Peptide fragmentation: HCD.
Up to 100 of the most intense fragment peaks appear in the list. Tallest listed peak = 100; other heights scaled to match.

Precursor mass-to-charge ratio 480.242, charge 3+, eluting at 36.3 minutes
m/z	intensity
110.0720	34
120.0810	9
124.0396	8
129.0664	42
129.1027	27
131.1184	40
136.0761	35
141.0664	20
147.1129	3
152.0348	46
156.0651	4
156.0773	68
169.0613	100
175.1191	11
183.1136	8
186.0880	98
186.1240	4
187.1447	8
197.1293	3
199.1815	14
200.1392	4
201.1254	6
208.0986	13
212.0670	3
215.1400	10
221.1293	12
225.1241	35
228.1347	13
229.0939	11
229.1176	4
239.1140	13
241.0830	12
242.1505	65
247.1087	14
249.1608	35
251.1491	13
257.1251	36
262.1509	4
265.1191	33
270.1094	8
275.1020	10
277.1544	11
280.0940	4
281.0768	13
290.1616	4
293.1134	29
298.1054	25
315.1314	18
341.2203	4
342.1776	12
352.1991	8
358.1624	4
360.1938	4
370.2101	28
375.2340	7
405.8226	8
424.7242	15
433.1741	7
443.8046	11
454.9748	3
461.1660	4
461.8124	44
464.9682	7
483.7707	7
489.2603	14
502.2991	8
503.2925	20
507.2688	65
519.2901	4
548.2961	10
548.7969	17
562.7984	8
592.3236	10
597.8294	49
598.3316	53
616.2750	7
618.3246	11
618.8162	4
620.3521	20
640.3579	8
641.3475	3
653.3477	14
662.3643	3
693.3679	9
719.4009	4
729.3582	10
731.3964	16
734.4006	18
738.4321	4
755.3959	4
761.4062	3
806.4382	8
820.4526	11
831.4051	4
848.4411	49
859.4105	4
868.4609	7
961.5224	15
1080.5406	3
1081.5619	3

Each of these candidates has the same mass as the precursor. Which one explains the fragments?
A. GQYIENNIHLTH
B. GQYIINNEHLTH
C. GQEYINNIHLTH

The answer is C. Number of matched b and y ions: 10 for A, 6 for B and 13 for C.

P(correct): 99%
Marked peaks:
156.0773 → y1
257.1251 → y2
129.0664 → y2^2+
370.2101 → y3
507.2688 → y4
620.3521 → y5
734.4006 → y6
848.4411 → y7
424.7242 → y7^2+
961.5224 → y8
562.7984 → y9^2+
186.0880 → b2
315.1314 → b3
239.1140 → y2-H2O
352.1991 → y3-H2O
489.2603 → y4-H2O
169.0613 → b2-NH3
298.1054 → b3-NH3
461.1660 → b4-NH3
187.1447 → int. LT-CO
197.1293 → int. LT-H2O
200.1392 → int. IN-CO
215.1400 → int. LT
228.1347 → int. IN
229.0939 → int. NN
249.1608 → int. YI-CO
251.1491 → int. IH
265.1191 → int. EY-CO
275.1020 → int. EY-H2O
277.1544 → int. YI
293.1134 → int. EY
342.1776 → int. INN
110.0720 → imm. H
136.0761 → imm. Y